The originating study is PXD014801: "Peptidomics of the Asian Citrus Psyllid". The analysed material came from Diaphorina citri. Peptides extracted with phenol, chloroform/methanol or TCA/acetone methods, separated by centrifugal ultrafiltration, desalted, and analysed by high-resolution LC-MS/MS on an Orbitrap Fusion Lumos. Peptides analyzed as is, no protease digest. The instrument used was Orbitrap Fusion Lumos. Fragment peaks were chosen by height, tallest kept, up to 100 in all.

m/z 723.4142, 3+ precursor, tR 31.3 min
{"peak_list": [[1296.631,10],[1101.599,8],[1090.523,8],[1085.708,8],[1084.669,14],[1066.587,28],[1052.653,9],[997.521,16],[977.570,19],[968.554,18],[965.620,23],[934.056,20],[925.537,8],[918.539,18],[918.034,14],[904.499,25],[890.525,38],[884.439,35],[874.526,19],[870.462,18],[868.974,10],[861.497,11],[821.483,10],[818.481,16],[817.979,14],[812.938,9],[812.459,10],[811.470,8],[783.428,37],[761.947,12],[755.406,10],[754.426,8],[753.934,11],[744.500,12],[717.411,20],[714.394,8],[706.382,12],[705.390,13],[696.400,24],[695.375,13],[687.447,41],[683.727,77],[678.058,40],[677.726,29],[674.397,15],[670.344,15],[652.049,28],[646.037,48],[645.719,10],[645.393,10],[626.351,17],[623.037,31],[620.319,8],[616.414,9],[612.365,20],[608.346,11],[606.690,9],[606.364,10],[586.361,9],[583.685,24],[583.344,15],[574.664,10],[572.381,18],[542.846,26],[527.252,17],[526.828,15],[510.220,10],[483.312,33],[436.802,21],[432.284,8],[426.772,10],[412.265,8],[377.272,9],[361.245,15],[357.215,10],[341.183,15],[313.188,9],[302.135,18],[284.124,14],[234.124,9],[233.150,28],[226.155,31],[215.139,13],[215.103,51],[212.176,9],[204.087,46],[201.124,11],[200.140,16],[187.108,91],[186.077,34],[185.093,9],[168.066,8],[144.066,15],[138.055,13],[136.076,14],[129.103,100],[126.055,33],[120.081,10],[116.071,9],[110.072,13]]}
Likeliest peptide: DVSPKVEELSPDKKALAKLT 99%
Molecular formula: C96H166N24O32
Theoretical neutral mass: 2167.2100 Da
Mass error: +5.0 ppm
Measured neutral mass: 2167.221 Da
Stretches of unproven order: D1-V2, P4-K5, P11-D12, A15-L16, L19-T20
Peak identities:
mz,ion
233.15,y2
361.25,y3
432.28,y4
616.41,y6
744.50,y7
436.80,y8 2+
1084.67,y10
542.85,y10 2+
586.36,y11 2+
821.48,y15 2+
934.06,y17 2+
623.04,y17 3+
977.57,y18 2+
652.05,y18 3+
215.10,b2
302.14,b3
626.35,b6
755.41,b7
884.44,b8
997.52,b9
1296.63,b12
868.97,b16 2+
904.50,b17 2+
968.55,b18 2+
215.14,y2-H2O
812.46,y15-H2O 2+
925.54,y17-NH3 2+
284.12,b3-H2O
608.35,b6-H2O
187.11,a2
717.41,precursor-H2O 3+
313.19,internal-SPK
341.18,internal-PDK
357.22,internal-KVE
696.40,internal-PKVEEL